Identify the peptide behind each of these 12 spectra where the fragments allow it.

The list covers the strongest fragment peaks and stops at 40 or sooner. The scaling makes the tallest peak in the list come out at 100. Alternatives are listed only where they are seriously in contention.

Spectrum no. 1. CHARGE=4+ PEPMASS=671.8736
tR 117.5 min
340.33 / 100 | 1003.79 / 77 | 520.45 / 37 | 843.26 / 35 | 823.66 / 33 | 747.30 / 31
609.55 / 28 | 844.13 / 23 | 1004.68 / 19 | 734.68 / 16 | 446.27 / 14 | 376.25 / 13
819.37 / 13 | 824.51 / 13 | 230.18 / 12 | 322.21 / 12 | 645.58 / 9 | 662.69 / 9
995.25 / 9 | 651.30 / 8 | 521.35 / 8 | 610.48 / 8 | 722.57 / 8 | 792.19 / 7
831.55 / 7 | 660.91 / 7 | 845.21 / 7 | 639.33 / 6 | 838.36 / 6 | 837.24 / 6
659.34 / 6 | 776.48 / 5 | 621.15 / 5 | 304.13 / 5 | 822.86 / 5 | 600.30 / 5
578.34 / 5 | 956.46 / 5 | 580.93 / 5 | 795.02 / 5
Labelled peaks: y1 +K(+229.16) at 376.25 | y3(2+) +FR at 340.33 | y7(2+) at 520.45 | y11(2+) at 734.68 | y12(2+) +D at 792.19 | y15(3+) +LE(+57.02)K(+229.16) at 747.30 | b2 +(+229.16)-TD at 446.27 | b6(2+) at 609.55 | b8(2+) +II at 722.57 | b10(2+) +SD at 823.66 | b14(2+) at 1003.79 | y4-H2O at 776.48
Proposed peptides:
1. (+229.16)-TDLE(+57.02)K(+229.16)DIISDTSGDFRK(+229.16) [0.25]
2. (+229.16)-TDLEK(+229.16)D(+57.02)IISDTSGDFRK(+229.16) [0.10]
3. anything else [0.65]
These differ only in where the modification sits.

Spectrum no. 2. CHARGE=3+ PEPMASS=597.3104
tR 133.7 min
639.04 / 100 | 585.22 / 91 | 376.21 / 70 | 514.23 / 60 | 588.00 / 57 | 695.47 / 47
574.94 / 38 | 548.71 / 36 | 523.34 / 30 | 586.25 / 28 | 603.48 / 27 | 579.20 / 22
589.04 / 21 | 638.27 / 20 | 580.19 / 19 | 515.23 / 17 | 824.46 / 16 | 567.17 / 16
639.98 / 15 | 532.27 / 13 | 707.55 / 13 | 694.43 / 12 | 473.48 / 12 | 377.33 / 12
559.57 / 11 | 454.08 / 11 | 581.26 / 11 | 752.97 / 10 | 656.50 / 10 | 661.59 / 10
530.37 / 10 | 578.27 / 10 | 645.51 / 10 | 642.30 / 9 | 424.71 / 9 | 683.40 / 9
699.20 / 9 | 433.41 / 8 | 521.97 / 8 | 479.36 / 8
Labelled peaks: y1 +K(+229.16) at 376.21 | y2 +F at 523.34 | y3 +D at 638.27 | y5 +EG at 824.46 | y8(2+) +PNL at 574.94 | y9(2+) +G at 603.48 | y10(2+) +A at 639.04 | y12(2+) +DI at 752.97 | b5 at 514.23 | b6 +A at 585.22 | b7 +G at 642.30 | b11(2+) at 548.71 | y4 or y11(2+) at 695.47 | y1 13C at 377.33 | b5 13C at 515.23 | b6 13C at 586.25
Proposed peptides:
1. GDLDIAGPNLEGDFK(+229.16) [0.99]
Bonds covered: 9 of 14

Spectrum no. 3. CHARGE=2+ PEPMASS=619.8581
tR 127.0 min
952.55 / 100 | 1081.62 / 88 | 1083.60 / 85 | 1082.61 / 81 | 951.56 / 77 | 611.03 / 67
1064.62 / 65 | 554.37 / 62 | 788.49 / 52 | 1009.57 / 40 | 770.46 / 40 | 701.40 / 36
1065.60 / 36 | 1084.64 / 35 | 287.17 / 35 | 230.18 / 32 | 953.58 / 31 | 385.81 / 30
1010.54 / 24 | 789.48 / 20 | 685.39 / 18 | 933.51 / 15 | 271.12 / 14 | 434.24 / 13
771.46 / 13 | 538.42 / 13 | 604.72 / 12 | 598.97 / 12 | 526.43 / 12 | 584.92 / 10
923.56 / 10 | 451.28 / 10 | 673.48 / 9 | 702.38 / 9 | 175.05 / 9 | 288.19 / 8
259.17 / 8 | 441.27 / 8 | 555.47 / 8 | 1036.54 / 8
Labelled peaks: y1 +R at 175.05 | y2 +I at 288.19 | y3 +Y at 451.28 | y4 +S at 538.42 | y5 +F at 685.39 | y8 +PGL at 952.55 | b1 +(+229.16)-G at 287.17 | b3 +PG at 441.27 | b4 +L at 554.37 | b5 +F at 701.40 | b6 +S at 788.49 | b7 +Y at 951.56 | b8 +I at 1064.62 | y2-NH3 at 271.12 | y3-NH3 at 434.24 | b6-H2O at 770.46 | b7-H2O at 933.51 | a1 at 259.17 | a5 at 673.48 | a7 at 923.56 | a8 at 1036.54 | prec-H2O(2+) at 611.03 | b4 13C at 555.47 | b5 13C at 702.38 | b6-H2O 13C at 771.46 | b6 13C at 789.48 | y8 13C at 953.58 | b8 13C at 1065.60
Proposed peptides:
1. (+229.16)-GPGLFSYIR [0.99]
Bonds covered: 7 of 8

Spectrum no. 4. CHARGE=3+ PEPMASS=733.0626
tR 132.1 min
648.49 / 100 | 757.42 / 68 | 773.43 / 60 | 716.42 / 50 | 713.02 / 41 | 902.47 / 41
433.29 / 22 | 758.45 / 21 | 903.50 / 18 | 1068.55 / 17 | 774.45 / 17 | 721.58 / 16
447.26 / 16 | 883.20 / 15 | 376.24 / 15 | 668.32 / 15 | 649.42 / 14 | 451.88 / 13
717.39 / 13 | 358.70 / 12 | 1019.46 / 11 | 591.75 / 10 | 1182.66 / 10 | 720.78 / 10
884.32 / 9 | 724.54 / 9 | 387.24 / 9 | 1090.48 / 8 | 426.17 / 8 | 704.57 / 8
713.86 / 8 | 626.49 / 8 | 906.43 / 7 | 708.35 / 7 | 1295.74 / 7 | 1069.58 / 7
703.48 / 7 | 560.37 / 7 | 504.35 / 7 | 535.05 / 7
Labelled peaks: y1 +K(+229.16) at 376.24 | y2 +A at 447.26 | y4 +PD(+57.02) at 716.42 | y4(2+) at 358.70 | y5 +G at 773.43 | y5(2+) at 387.24 | y6 +E at 902.47 | y6(2+) at 451.88 | y11(2+) at 720.78 | b5 at 757.42 | b8 +PDV at 1068.55 | b8(2+) at 535.05 | b9 +N at 1182.66 | b9(2+) at 591.75 | b10 +I at 1295.74 | b10(2+) at 648.49 | b11(2+) +E at 713.02 | b2-H2O at 426.17 | y4 13C at 717.39 | b5 13C at 758.45 | y5 13C at 774.45 | y6 13C at 903.50 | b8 13C at 1069.58
Proposed peptides:
1. (+229.16)-VDVDVPDVNIEGPD(+57.02)AK(+229.16) [0.70]
2. anything else [0.30]

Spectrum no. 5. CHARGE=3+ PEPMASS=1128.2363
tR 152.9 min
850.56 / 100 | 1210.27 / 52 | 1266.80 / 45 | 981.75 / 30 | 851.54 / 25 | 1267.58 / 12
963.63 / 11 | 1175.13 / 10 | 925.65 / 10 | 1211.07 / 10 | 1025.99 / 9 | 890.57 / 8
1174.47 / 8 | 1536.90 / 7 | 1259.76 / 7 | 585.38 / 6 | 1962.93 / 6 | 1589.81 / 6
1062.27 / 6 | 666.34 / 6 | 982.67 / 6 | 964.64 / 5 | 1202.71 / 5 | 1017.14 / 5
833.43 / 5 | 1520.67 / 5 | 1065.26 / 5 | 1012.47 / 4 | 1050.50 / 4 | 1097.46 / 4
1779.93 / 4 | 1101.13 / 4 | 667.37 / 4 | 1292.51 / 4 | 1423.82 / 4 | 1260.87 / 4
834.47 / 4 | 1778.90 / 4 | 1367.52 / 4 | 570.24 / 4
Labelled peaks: y5 at 585.38 | y8 +PPA at 850.56 | y9 +L at 963.63 | y12 +PAA at 1202.71 | y13 +G at 1259.76 | b5 at 833.43 | b6 +G at 890.57 | b7 +C(+57.02) at 1050.50 | b9 +LE at 1292.51 | b11 +DI at 1520.67 | b13 +EE at 1778.90 | b14(2+) +A at 925.65 | b15 +L at 1962.93 | b15(2+) at 981.75 | b16(2+) +C(+57.02) at 1062.27 | b19(2+) +GPA at 1174.47 | b20(2+) +A at 1210.27 | b21(2+) +L at 1266.80 | y21-H2O(2+) at 1101.13 | y8 13C at 851.54 | y9 13C at 964.64 | y13 13C at 1260.87 | b13 13C at 1779.93
Proposed peptides:
1. (+229.16)-DM(+15.99)DLLGC(+57.02)LEDIEEALC(+57.02)GPAALPPAPSLLR with an M+1 precursor [0.90]
Bonds covered: 14 of 28

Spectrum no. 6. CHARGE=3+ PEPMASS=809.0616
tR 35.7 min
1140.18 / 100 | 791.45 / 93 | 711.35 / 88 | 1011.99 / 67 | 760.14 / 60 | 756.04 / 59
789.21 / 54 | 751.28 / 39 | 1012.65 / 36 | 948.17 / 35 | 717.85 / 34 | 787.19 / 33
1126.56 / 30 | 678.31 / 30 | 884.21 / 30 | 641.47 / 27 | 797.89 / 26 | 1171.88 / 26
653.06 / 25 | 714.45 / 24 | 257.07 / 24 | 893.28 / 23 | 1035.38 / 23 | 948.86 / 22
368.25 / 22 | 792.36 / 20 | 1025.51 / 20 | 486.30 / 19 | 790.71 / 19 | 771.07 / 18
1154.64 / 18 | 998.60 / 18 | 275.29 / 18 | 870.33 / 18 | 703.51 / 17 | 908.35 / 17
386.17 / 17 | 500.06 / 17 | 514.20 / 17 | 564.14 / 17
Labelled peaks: y2 +QQ at 275.29 | y6 at 787.19 | b2 +(+229.16)-QQ at 486.30 | b5 +QQQ at 870.33 | b6 +Q at 998.60 | b7 +Q at 1126.56 | b10(2+) +QQQ at 756.04 | b12(2+) +QQ at 884.21 | b13(2+) +Q at 948.17 | b14(2+) +Q at 1011.99 | b16(2+) +QQ at 1140.18 | y2-H2O at 257.07 | y3-NH3 at 386.17 | y4-NH3 at 514.20 | a4 or y11(2+) at 714.45
Proposed peptides:
1. (+229.16)-QQQQQQQQQQQQQQQQQ [0.90]
Bonds covered: 11 of 16

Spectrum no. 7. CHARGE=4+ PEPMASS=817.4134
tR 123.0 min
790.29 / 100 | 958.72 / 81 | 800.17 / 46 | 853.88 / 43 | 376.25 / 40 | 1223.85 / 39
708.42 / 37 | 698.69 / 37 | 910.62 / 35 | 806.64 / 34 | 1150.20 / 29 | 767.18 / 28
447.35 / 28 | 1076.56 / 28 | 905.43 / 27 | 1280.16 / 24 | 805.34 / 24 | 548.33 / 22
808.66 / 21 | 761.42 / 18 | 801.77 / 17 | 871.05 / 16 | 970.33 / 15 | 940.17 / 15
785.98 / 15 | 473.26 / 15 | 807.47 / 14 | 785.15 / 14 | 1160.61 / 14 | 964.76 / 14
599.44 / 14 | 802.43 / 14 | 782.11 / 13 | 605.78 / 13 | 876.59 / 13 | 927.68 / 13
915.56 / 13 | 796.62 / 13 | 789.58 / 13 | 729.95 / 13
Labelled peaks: y1 +K(+229.16) at 376.25 | y2 +A at 447.35 | y3 +T at 548.33 | y4 +C(+57.02) at 708.42 | y12(2+) at 802.43 | b7 at 905.43 | b10(2+) +SM(+15.99)A at 605.78 | b12(2+) +NA at 698.69 | b20(2+) at 1076.56 | b21(2+) +F at 1150.20 | b22(2+) +F at 1223.85 | b23(2+) +I at 1280.16
Proposed peptides:
1. (+229.16)-HTGPGILSM(+15.99)ANAGPNTN(+0.98)GSQFFIC(+57.02)TAK(+229.16) [0.65]
2. (+229.16)-HTGPGILSM(+15.99)AN(+0.98)AGPNTNGSQFFIC(+57.02)TAK(+229.16) [0.10]
3. (+229.16)-HTGPGILSM(+15.99)ANAGPN(+0.98)TNGSQFFIC(+57.02)TAK(+229.16) [0.10]
4. anything else [0.15]
These differ only in where the modification sits.

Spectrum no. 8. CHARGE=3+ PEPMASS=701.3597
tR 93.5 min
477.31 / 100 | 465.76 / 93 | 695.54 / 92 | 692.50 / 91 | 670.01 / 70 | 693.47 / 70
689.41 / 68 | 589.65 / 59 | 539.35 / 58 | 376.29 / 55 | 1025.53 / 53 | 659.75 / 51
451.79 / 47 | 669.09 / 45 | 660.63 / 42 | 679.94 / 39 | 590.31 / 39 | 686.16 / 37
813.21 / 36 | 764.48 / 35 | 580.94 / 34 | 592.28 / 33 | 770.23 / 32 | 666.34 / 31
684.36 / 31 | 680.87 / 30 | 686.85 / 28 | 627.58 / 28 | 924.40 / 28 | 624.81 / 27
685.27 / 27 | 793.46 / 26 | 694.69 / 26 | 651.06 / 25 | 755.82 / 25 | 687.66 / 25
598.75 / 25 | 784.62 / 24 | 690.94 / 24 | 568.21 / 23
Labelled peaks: y1 +K(+229.16) at 376.29 | y2 +T at 477.31 | y3 +D at 592.28 | y5 +AT at 764.48 | y6 +C(+57.02) at 924.40 | y7 +T at 1025.53 | b3 +(+229.16)-E(+57.02)IY at 692.50 | b4 +T at 793.46 | b5(2+) +H at 465.76 | b6(2+) +F at 539.35 | b7(2+) +T at 590.31 | b8(2+) +C(+57.02) at 670.01 | b10(2+) +AT at 755.82 | prec-H2O(3+) at 695.54
Proposed peptides:
1. (+229.16)-E(+57.02)IYTHFTC(+57.02)ATDTK(+229.16) [0.60]
2. (+229.16)-EIYTH(+57.02)FTC(+57.02)ATDTK(+229.16) [0.10]
3. anything else [0.30]
These differ only in where the modification sits.

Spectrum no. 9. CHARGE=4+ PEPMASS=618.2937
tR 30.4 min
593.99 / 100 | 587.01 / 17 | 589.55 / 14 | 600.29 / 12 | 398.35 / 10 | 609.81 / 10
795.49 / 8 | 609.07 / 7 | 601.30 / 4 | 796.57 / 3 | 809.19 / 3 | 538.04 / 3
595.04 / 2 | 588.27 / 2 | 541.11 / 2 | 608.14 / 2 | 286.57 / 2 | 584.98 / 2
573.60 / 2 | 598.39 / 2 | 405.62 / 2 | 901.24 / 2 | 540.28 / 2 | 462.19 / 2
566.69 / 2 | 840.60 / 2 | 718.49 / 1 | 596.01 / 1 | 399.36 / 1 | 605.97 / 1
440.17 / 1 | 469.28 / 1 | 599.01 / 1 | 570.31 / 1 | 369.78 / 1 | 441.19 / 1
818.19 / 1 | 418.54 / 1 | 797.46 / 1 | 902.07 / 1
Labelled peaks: b8(2+) at 538.04 | b10(2+) +GS at 609.81 | y11-H2O(2+) at 589.55 | y18-H3PO4(3+) at 587.01 | prec-H3PO4(4+) at 593.99
Proposed peptides:
1. (+229.16)-QSLGHGQHGSGSGQSPS(+79.97)PSRGR [0.70]
2. (+229.16)-QSLGHGQHGSGSGQS(+79.97)PSPSRGR [0.15]
3. (+229.16)-QSLGHGQHGSGSGQSPSPS(+79.97)RGR [0.05]
These differ only in where the modification sits.

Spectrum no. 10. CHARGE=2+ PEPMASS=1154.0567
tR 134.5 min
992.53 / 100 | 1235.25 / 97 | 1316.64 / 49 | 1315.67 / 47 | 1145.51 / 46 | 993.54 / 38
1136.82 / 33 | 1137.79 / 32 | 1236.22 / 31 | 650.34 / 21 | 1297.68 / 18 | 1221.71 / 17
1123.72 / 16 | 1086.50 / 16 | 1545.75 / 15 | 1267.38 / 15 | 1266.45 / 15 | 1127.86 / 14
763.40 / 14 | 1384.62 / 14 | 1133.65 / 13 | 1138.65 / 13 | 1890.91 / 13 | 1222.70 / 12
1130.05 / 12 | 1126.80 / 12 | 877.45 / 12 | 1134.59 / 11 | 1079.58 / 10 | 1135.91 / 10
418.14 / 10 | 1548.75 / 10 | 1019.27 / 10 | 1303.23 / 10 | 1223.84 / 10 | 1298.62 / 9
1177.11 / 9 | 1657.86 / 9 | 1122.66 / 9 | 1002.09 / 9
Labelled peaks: y8 at 1086.50 | y11 +SAA at 1315.67 | y14 +LND at 1657.86 | b3 +(+229.16)-EYQ at 650.34 | b4 +L at 763.40 | b5 +N at 877.45 | b6 +D at 992.53 | b7 +S at 1079.58 | b9 +AA at 1221.71 | b10 +Y at 1384.62 | b14 at 1890.91 | y11-H2O at 1297.68 | b6 13C at 993.54 | b9 13C at 1222.70 | y11 13C at 1316.64
Proposed peptides:
1. (+229.16)-EYQLNDSAAYYLN(+0.98)DLER [0.90]
Bonds covered: 8 of 16

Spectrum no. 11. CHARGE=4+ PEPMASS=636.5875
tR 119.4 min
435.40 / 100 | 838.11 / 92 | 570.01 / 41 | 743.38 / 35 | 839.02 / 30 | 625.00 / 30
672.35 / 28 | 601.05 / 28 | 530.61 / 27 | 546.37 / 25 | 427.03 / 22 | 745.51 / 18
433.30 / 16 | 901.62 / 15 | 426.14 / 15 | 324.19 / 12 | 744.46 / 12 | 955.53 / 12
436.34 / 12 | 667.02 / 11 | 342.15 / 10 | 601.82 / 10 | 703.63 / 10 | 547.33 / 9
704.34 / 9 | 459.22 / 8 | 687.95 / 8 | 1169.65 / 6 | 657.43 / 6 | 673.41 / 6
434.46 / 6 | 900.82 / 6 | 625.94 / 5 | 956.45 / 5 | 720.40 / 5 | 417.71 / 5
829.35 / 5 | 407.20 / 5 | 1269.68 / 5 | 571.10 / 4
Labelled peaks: none made
Proposed peptides: unassigned

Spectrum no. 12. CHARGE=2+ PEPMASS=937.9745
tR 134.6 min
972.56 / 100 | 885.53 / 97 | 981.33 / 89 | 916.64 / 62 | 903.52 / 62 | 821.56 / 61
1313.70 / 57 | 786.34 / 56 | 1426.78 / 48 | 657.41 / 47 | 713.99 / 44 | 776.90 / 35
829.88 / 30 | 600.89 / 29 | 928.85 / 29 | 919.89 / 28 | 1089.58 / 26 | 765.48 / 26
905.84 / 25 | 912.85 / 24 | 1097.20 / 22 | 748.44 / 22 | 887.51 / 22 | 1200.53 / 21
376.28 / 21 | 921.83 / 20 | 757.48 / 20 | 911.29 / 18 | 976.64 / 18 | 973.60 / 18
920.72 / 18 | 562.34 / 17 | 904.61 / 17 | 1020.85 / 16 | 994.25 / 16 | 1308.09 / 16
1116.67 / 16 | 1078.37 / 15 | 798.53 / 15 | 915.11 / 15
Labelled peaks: none made
Proposed peptides: unknown

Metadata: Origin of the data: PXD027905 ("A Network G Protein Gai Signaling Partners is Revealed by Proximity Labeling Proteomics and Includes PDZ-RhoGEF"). The sample comes from Homo sapiens. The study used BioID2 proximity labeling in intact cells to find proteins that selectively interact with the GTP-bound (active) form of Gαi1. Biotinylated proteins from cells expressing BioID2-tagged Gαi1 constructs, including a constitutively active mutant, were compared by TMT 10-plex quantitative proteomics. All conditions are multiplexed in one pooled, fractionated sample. Protein digestion was performed with trypsin. For these measurements the instrument was Orbitrap Fusion and fragmentation was done by CID. Fragment tolerance: 0.5 m/z.